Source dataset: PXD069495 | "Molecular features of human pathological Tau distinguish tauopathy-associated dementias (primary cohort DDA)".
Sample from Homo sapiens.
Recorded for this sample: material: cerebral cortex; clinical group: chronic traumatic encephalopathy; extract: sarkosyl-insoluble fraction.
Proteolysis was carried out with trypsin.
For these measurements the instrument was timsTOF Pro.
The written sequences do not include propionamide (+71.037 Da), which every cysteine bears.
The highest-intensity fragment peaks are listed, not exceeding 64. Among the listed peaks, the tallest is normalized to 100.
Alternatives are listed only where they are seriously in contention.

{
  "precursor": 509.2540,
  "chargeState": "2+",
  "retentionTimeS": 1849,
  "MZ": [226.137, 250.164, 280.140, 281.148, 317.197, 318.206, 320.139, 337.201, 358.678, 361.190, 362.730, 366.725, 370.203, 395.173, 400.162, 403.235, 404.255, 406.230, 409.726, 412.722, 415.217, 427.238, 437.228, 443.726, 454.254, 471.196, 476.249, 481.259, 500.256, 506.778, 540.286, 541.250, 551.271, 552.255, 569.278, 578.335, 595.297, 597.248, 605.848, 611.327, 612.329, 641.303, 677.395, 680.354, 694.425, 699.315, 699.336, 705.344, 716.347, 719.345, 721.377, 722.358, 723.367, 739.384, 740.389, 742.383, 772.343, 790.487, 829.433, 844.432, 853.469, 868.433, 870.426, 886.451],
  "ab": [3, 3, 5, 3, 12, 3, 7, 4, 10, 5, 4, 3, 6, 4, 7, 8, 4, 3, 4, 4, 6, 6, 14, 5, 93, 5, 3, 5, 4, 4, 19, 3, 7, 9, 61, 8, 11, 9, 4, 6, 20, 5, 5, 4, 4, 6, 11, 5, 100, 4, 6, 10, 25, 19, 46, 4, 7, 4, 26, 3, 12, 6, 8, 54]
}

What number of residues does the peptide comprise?
Peptide length = 9 residues.

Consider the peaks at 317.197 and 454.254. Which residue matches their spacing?
Between the peaks lies a gap of 137.057, matching histidine (H), for which the residue mass is 137.059.

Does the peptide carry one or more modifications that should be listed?
Modifications to report: none.

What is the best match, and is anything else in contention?
MGLFDHAAR (99%)

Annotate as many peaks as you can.
280.140: HAA internal | 317.197: y3 | 358.678: y6^2 | 400.162: FDH internal | 415.217: y7^2 | 437.228: y4-NH3 | 443.726: y8^2 | 454.254: y4 | 471.196: FDHA internal | 551.271: y5-H2O | 552.255: y5-NH3 | 569.278: y5 | 699.315: y6-NH3 | 716.347: y6 | 772.343: b7 | 829.433: y7 | 868.433: y8-H2O | 886.451: y8

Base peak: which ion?
The peak at m/z 716.347 is y6: the last 6 residues (FDHAAR), charge 1+.

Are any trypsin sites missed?
None were missed.